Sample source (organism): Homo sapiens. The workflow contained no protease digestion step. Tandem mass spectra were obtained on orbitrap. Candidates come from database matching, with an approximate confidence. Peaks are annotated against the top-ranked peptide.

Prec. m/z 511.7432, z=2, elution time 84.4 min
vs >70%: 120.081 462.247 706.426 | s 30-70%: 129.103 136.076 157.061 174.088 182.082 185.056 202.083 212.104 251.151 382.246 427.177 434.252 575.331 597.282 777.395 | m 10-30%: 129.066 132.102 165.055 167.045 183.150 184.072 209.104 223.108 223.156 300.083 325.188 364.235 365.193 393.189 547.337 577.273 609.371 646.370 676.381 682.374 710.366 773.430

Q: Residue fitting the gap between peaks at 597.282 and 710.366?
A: The spacing comes out at 113.084. That corresponds to leucine or isoleucine (L/I), residue mass 113.084.

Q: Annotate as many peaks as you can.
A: 182.082 -> y1 +Y; 209.104 -> b2 +HA; 427.177 -> b4 +AM[Oxidation]; 597.282 -> b6 +LG; 710.366 -> b7 +L; 646.370 -> b7-CH4SO; 682.374 -> a7; 136.076 -> immonium Y

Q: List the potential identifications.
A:
1. HAAM[Oxidation]LGLMY, probability 99%